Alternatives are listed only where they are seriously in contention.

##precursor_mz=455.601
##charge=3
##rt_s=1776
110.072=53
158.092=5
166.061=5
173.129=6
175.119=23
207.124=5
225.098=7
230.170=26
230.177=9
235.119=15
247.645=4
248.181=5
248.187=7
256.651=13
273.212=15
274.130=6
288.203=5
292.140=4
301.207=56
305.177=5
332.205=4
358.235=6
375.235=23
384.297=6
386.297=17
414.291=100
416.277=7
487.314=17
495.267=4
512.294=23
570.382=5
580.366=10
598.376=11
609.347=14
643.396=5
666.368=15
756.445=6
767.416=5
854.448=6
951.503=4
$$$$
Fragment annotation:
175.119: y1 +R
288.203: y2 +L
375.235: y3 +S
512.294: y4 +H
256.651: y4^2+
609.347: y5 +P
305.177: y5^2+
666.368: y6 +G
767.416: y7 +T
854.448: y8 +S
951.503: y9 +P
301.207: b1 +[+229.1629]-A
414.291: b2 +L
598.376: b4 +PS
756.445: b6 +TG
158.092: y1-17
495.267: y4-17
247.645: y4-18^2+
580.366: b4-18
273.212: a1
386.297: a2
570.382: a4
207.124: int. PH-28
225.098: int. HS
235.119: int. PH
292.140: int. GPH
110.072: immonium H
230.170: cleaved tag
Proposed sequence: [+229.1629]-ALPSTGPHSLR (0.99)
Modifications: a TMT 6/10/11-plex tag on the N-terminus; Molecular formula: C57[13C]4H102N17[15N]O17; Backbone bonds with an ion: 10 of 10; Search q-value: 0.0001; Protein match: Sorting nexin-30 (SNX30, Q5VWJ9); Species: Homo sapiens; Order not fixed by the main ion series: none

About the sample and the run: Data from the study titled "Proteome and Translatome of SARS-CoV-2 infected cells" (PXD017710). The sample was prepared from Homo sapiens. The sample: run type: fraction series; material: cells; fraction: 8. The proteins underwent trypsin digestion. Spectra from Q Exactive HF, fragmentation method HCD.